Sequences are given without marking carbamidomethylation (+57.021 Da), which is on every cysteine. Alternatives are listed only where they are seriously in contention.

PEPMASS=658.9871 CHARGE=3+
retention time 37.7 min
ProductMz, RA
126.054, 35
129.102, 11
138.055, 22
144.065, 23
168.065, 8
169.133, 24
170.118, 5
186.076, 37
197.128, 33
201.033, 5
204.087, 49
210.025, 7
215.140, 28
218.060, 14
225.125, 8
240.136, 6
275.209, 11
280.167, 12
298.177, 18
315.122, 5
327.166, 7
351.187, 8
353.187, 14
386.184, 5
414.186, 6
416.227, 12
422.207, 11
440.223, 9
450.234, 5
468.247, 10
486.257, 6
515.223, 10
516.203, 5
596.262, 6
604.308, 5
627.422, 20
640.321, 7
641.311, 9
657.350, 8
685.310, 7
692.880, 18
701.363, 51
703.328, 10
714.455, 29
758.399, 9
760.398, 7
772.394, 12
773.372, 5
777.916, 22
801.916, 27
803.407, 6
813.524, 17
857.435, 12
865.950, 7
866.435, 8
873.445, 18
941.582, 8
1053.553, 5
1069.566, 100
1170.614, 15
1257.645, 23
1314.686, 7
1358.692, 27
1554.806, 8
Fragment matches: no assignments
Rank 1: unassigned
Observed mass: 1973.939 Da

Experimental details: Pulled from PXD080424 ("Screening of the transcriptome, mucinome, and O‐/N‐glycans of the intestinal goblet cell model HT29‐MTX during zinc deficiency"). Sample from Homo sapiens. Protein digestion was performed with trypsin. MS/MS on Orbitrap Eclipse, fragmentation by HCD.